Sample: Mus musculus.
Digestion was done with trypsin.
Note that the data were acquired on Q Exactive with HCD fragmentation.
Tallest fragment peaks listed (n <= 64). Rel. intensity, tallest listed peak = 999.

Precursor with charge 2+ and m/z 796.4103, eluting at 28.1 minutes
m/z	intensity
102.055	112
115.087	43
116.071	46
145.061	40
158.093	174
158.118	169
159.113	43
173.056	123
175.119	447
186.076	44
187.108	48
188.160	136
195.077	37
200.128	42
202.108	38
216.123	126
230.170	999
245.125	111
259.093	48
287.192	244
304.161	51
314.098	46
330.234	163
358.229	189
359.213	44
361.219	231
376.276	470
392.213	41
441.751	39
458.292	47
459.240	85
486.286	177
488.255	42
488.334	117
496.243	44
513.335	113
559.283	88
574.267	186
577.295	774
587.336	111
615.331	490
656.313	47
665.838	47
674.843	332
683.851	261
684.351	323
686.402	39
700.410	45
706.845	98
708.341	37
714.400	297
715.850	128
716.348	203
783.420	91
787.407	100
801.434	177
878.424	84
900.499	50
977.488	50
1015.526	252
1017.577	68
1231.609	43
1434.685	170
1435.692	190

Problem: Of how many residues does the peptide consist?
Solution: Peptide length = 13 residues.

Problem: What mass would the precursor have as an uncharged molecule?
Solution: Evaluating 2 × (m/z − 1.00728) gives 1590.806 Da.

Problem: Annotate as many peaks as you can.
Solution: {"imm(E)": 102.06, "y1-NH3": 158.09, "int. VS-CO": 159.11, "y1": 175.12, "int. VS": 187.11, "tag ion": 230.17, "y2-NH3": 245.13, "b1": 287.19, "a2": 330.23, "b2": 358.23, "y3": 361.22, "a3": 458.29, "b3": 486.29, "y5-H2O": 559.28, "y5": 577.30, "a4": 587.34, "b4": 615.33, "a5": 686.40, "b5": 714.40, "b6-H2O": 783.42, "prec-H2O^2": 787.41, "b6": 801.43, "y8": 878.42, "b7": 900.50, "y9": 977.49, "b8": 1015.53, "b10": 1231.61}

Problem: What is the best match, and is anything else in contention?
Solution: (tmt)-GAQEVSVDSEVSR
Estimated confidence: very strong, 99%

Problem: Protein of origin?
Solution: Biorientation of chromosomes in cell division protein 1-like 1 (Bod1l, E9Q6J5), residues 1222 to 1234.